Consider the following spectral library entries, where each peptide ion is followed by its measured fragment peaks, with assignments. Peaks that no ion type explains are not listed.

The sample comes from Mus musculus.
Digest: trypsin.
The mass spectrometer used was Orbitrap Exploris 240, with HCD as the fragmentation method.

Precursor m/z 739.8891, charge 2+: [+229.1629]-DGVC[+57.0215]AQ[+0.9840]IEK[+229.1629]
230.167 1.00 whole tag, 345.192 0.36 b1, 361.113 0.11 int. C[+57.0215]AQ[+0.9840], 374.217 0.06 a2, 376.270 0.49 y1, 402.212 0.29 b2, 473.285 0.34 a3, 501.280 0.31 b3,
505.310 0.29 y2, 618.393 0.31 y3, 633.313 0.16 a4, 661.307 0.32 b4, 704.346 0.10 a5, 730.879 0.10 parent-18^2, 732.342 0.26 b5, 747.433 0.24 y4,
818.470 0.21 y5, 833.389 0.23 a6, 861.383 0.86 b6, 946.471 0.08 a7, 974.465 0.28 b7, 978.497 0.36 y6, 1103.505 0.29 b8, 1134.583 0.29 y8
Posterior probability: 99%

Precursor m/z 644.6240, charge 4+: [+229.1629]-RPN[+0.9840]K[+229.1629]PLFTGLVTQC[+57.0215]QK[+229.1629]
120.079 0.09 Imm-F, 133.041 0.09 Imm-C(cam), 230.166 0.43 whole tag, 376.270 0.45 y1, 478.301 0.11 b4^2, 487.300 0.18 y2-17, 490.958 0.31 b9^3, 504.327 0.33 y2,
528.652 0.19 b10^3, 528.988 0.22 b10^3 iso1, 561.676 0.08 b11^3, 598.342 0.26 b3, 656.900 0.13 b7^2, 664.354 0.60 y3, 707.423 0.14 b8^2, 726.930 0.08 b9-18^2,
727.426 0.13 b9-17^2, 735.933 1.00 b9^2, 775.384 0.19 y4-17, 792.411 0.17 y4, 792.475 0.50 b10^2, 842.005 0.13 b11^2, 883.526 0.09 b12-18^2, 884.027 0.11 b12-18^2 iso1,
893.458 0.17 y5
Posterior probability: 98%

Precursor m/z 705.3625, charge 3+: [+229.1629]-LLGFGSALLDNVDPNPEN
120.079 0.14 Imm-F, 133.059 0.09 y1, 199.104 0.17 int. PE-28, 212.100 0.37 int. PN, 227.099 0.51 int. PE, 230.073 0.09 int. DN, 230.167 0.14 whole tag, 244.089 0.19 y2-18,
315.255 0.08 a1, 341.140 0.08 y3-18, 342.124 0.11 y3-17, 343.250 0.15 b1, 359.150 0.51 y3, 456.331 0.16 b2, 513.352 0.39 b3, 632.424 0.09 a4,
660.419 0.17 b4, 717.437 0.38 b5, 776.474 0.13 a6, 786.456 0.37 b6-18, 804.467 0.63 b6, 847.508 0.27 a7, 857.494 0.19 b7-18, 875.503 1.00 b7,
988.587 0.33 b8
Posterior probability: 99%

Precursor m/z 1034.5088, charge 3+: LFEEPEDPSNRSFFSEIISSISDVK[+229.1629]
120.079 0.58 Imm-F, 199.105 0.06 int. EP-28, 217.078 0.07 int. SE, 227.099 0.09 int. EP, 230.166 0.33 whole tag, 233.161 0.69 a2, 259.088 0.20 int. EE, 261.156 0.52 b2,
277.114 0.10 int. FE, 342.124 0.30 int. PED, 376.270 0.54 y1, 390.196 0.26 b3, 406.153 0.16 int. FEE, 475.337 0.79 y2, 519.237 0.13 b4, 590.361 0.29 y3,
677.391 1.00 y4, 790.473 0.24 y5, 877.502 0.33 y6, 946.525 0.07 y7-18, 964.532 0.56 y7, 1077.617 0.21 y8, 1113.075 0.06 y18-17^2, 1121.581 0.32 y18^2,
1190.707 0.07 y9
Posterior probability: 99%